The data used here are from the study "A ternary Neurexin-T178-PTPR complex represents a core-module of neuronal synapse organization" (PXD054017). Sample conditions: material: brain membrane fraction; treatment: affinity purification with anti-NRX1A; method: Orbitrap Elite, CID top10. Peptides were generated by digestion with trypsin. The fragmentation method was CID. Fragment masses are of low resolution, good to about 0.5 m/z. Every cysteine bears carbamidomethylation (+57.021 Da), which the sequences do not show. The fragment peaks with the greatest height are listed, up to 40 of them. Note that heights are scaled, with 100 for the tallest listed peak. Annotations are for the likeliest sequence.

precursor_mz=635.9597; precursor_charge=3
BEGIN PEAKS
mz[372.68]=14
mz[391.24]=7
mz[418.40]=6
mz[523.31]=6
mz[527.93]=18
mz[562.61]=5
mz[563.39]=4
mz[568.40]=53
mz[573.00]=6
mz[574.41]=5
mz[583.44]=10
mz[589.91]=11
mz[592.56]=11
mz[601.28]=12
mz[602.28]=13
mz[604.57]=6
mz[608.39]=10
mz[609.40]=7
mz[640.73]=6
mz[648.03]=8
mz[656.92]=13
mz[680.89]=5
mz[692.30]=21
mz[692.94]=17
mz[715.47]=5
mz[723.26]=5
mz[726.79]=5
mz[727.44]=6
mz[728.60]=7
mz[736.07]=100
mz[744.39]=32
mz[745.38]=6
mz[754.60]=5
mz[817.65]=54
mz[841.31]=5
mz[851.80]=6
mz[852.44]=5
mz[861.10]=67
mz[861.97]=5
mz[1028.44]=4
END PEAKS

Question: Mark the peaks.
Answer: y6 = 744.39, y6²⁺ = 372.68, y9²⁺ = 527.93, y10²⁺ = 592.56, y11²⁺ = 656.92, y12²⁺ = 692.30, y13²⁺ = 736.07, y14²⁺ = 817.65, y15²⁺ = 861.10, b7 = 723.26, y10-H2O²⁺ = 583.44, y11-H2O²⁺ = 648.03, y6+i = 745.38

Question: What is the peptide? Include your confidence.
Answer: ANSYSAEEPNVPYAHTR - 99%

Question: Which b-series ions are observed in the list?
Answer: b7.

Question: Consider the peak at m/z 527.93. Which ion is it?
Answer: The peak at m/z 527.93 is y9²⁺: the last 9 residues (PNVPYAHTR), charge 2+.